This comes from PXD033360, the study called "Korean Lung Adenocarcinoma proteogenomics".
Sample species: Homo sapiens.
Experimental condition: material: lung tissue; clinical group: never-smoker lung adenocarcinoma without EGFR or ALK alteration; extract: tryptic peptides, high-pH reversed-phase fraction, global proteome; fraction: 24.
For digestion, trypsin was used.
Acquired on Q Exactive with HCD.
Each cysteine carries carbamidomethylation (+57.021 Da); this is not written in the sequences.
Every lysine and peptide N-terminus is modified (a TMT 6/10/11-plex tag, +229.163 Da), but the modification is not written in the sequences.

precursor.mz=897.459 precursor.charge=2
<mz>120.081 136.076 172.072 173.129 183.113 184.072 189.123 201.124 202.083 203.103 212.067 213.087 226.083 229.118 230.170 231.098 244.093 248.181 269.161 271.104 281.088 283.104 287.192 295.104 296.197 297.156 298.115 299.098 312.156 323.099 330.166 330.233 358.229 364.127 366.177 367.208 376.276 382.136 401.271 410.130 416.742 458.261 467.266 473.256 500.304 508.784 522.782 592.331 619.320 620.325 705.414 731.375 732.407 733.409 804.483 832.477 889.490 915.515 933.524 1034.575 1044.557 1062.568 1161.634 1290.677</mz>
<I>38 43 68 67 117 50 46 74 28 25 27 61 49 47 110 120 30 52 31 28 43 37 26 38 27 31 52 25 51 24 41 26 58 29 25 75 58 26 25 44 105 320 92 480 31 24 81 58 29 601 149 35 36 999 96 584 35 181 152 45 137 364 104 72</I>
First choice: GADFLVTEVENGGSLG
Certainty: confident
PTMs: only the fixed ones | Share of listed intensity explained: 77% | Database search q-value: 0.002 | Precursor neutral mass: 1792.903 Da | Cleavage: one end was not made by the enzyme | Stretches of unproven order: N11-S14, L15-G16
Peaks accounted for:
* 120.081 = immonium F
* 172.072 = int NG
* 173.129 = int VT-28
* 183.113 = int VT-18
* 184.072 = int GGS-18
* 189.123 = y2
* 201.124 = int VT
* 202.083 = int GGS
* 203.103 = int TE-28
* 213.087 = int TE-18
* 226.083 = int EN-18
* 229.118 = int EV
* 230.170 = intact tag
* 231.098 = int TE
* 244.093 = int EN
* 287.192 = b1
* 312.156 = int VTE-18
* 330.166 = int VTE
* 330.233 = a2
* 358.229 = b2
* 473.256 = b3
* 592.331 = a4
* 620.325 = b4
* 705.414 = a5
* 733.409 = b5
* 804.483 = a6
* 832.477 = b6
* 915.515 = b7-18
* 933.524 = b7
* 1034.575 = a8
* 1044.557 = b8-18
* 1062.568 = b8
* 1161.634 = b9
* 1290.677 = b10